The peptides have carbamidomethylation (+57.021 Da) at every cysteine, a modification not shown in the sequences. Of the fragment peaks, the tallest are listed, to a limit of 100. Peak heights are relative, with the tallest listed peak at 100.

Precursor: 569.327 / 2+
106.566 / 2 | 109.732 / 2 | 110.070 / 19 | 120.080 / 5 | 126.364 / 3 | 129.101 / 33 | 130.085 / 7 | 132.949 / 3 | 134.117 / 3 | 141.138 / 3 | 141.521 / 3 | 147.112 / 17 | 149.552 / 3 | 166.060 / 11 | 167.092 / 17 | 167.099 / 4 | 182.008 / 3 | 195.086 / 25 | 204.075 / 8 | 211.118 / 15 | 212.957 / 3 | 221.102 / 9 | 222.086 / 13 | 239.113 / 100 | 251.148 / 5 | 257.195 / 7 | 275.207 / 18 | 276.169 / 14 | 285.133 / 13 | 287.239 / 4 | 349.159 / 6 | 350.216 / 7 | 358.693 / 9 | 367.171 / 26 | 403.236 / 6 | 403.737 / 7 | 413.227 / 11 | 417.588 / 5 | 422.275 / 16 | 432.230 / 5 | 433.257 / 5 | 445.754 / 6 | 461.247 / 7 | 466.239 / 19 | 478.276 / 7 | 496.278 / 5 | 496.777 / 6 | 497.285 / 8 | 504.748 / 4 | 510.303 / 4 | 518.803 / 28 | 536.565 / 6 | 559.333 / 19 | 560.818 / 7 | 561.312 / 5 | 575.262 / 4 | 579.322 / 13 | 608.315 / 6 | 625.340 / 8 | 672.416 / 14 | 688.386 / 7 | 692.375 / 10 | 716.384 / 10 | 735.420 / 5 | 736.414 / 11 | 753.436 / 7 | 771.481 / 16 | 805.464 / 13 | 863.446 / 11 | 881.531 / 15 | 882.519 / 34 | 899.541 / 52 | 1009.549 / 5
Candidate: THQVIHFKK - 0.99
Mods: none; Matched intensity: 71%; Protein: Transcriptional regulator, HxlR family (Fjoh_3989, A5FCR9); Protein's organism: Flavobacterium johnsoniae
Fragment annotation:
147.112	y1 +K
275.207	y2 +K
422.275	y3 +F
559.333	y4 +H
672.416	y5 +I
771.481	y6 +V
899.541	y7 +Q
518.803	y8++ +H
239.113	b2 +TH
367.171	b3 +Q
466.239	b4 +V
579.322	b5 +I
716.384	b6 +H
358.693	b6++
863.446	b7 +F
432.230	b7++
496.278	b8++ +K
129.101	y1-H2O
130.085	y1-NH3
257.195	y2-H2O
882.519	y7-NH3
221.102	b2-H2O
349.159	b3-H2O
561.312	b5-H2O
211.118	a2
688.386	a6
560.818	prec-NH3++
251.148	internal IH
276.169	internal FK
285.133	internal HF
350.216	internal VIH
413.227	internal HFK
478.276	internal HQVI
497.285	internal VIHF
110.070	immonium H
120.080	immonium F
496.777	b8++ isotope

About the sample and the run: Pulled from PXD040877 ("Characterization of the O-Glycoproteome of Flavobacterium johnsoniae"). The sample was sourced from Flavobacterium johnsoniae UW101. Experimental condition: strain: UW101; material: soluble fraction; extract: SDS-PAGE gel bands, trypsin digest. The proteins were cleaved with trypsin. Instrument: Orbitrap Fusion Lumos.